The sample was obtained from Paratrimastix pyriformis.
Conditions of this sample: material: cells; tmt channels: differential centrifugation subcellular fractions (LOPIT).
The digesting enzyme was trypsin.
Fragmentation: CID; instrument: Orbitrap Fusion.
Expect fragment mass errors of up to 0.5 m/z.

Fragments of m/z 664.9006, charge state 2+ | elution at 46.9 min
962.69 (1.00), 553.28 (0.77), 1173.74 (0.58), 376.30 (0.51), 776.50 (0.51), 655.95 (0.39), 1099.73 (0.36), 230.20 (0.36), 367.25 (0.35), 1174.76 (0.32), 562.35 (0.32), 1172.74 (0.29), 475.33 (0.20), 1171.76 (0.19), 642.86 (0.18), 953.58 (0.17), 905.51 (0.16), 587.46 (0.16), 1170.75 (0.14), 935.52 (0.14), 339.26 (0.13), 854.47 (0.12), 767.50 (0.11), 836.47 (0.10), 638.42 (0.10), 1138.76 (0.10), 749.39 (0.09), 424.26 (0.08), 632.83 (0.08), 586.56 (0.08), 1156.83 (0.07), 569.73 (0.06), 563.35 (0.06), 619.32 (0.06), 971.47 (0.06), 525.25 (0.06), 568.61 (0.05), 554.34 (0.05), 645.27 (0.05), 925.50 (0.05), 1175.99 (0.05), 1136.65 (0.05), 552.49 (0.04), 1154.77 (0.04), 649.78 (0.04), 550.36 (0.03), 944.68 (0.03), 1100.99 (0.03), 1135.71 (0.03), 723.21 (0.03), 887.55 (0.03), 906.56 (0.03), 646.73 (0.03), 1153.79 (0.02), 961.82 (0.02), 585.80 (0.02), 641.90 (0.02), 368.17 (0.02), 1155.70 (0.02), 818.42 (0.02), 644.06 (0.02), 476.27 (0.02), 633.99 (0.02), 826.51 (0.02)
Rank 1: (+229.16)-HGEITSVK(+229.16)
Probability: 99%
Alternatives: -
Modifications: a TMT 6/10/11-plex tag on the N-terminus and a TMT 6/10/11-plex tag on K8; Monoisotopic mass: 1327.7865 Da; Precursor error: +0.1 ppm; Matched intensity: 60%; Bonds covered: 6 of 7; From protein: Polyadenylate-binding protein (PAPYR_3454, A0ABQ8UML7); Residues: 831-838; Organism: Paratrimastix pyriformis; Order not shown by the fragments: I4-T5
Ions assigned: a(1) (339.26) | b(1) (367.25) | b(1) 13C (368.17) | y(1) (376.30) | b(2) (424.26) | y(2) (475.33) | y(2) 13C (476.27) | a(3) (525.25) | b(3) (553.28) | b(3) 13C (554.34) | y(3) (562.35) | y(3) 13C (563.35) | a(4) (638.42) | p-18^2 (655.95) | b(5)-18 (749.39) | b(5) (767.50) | y(5) (776.50) | a(6) (826.51) | b(6)-18 (836.47) | b(6) (854.47) | y(6)-18 (887.55) | y(6) (905.51) | y(6) 13C (906.56) | a(7) (925.50) | b(7)-18 (935.52) | y(7)-18 (944.68) | b(7) (953.58) | y(7) (962.69)